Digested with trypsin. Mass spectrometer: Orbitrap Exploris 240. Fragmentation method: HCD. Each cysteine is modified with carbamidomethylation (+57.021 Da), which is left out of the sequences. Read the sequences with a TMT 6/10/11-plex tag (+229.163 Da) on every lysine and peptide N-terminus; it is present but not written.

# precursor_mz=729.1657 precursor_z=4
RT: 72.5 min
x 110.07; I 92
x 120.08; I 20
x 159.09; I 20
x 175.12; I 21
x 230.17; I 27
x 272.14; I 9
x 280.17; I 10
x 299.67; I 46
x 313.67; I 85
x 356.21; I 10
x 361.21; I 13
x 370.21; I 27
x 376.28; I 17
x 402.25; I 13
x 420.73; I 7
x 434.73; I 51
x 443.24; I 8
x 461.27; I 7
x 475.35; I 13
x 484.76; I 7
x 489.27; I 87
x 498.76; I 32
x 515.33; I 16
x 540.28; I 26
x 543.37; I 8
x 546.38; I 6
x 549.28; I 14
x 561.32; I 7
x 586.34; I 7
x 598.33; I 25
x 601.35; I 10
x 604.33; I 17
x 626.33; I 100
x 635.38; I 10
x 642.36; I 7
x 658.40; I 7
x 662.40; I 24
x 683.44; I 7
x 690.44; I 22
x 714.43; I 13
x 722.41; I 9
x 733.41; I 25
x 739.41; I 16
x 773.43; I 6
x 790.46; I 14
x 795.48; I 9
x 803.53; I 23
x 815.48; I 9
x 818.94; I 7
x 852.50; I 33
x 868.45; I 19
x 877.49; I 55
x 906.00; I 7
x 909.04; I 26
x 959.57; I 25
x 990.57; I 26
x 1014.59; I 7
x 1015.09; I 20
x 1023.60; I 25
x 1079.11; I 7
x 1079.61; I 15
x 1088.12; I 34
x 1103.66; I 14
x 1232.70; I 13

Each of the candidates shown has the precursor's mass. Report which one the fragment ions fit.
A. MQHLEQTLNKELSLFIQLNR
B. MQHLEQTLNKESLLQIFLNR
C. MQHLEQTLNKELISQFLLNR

C

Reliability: high
Interpreted peaks:
imm(H): 110.07
imm(F): 120.08
y1: 175.12
tag ion: 230.17
y2-NH3: 272.14
b3++: 313.67
b1: 361.21
b4++: 370.21
y3: 402.25
b5++: 434.73
a2: 461.27
b2: 489.27
b6++: 498.76
y4: 515.33
b7-H2O++: 540.28
b7++: 549.28
b10+++: 561.32
a3: 598.33
int(NKE): 601.35
b11+++: 604.33
b3: 626.33
y5: 662.40
int(LNKE): 714.43
b4: 739.41
y6-NH3: 773.43
y6: 790.46
y11++: 795.48
y12++: 852.50
b5: 868.45
y7: 877.49
b11++: 906.00
y13++: 909.04
y14++: 959.57
y8: 990.57
y15-H2O++: 1014.59
y15-NH3++: 1015.09
y15++: 1023.60
y16-H2O++: 1079.11
y16-NH3++: 1079.61
y16++: 1088.12
y9: 1103.66
y10: 1232.70
Looks chimeric with: VEGAFPVTMLPGDGVGPELMHAVK, charge 4, m/z 728.15; its peaks: y1 376.28, y2 475.35, y3 546.38, b4 586.34, y4 683.44, b5 733.41